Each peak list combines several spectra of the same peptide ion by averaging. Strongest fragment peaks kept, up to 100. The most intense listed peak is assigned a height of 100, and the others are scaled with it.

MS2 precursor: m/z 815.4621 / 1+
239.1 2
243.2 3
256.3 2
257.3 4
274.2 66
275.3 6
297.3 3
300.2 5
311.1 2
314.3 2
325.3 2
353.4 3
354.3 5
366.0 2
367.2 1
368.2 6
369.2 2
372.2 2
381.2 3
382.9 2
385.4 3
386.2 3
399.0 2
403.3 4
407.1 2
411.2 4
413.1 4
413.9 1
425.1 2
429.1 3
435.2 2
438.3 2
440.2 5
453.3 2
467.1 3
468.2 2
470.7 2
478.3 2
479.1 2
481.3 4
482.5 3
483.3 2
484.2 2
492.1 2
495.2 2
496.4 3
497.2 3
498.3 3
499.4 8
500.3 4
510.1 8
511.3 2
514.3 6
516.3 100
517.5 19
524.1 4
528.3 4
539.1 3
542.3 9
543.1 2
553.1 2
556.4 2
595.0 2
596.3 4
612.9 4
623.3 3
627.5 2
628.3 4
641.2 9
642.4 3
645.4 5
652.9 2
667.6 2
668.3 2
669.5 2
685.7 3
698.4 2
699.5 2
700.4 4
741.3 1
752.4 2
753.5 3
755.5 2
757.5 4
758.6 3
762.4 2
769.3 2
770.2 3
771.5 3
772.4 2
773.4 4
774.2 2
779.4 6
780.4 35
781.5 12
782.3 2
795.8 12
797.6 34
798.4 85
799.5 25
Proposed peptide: GIELEVR [highly likely, 95%]
PTMs: none; Calculated mass: 814.4549 Da; Intensity explained: 46%; Bond coverage: 2 of 6; Protein: PTS system mannose-specific EIIAB component (manX, P69797); Protein's organism: Escherichia coli; Order taken from the database: G1-E3, L4-E5, V6-R7
Peak annotations: y(4) (516.3) | prec-NH3 (798.4) | y(2) (274.2) | prec-H2O (797.6) | b(5) (542.3) | y(4)-NH3 (499.4) | y(4)-NH3 isotope (500.3)

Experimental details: The material is from Escherichia coli. Fragmentation: CID. Fragment m/z values are accurate only to about 0.5.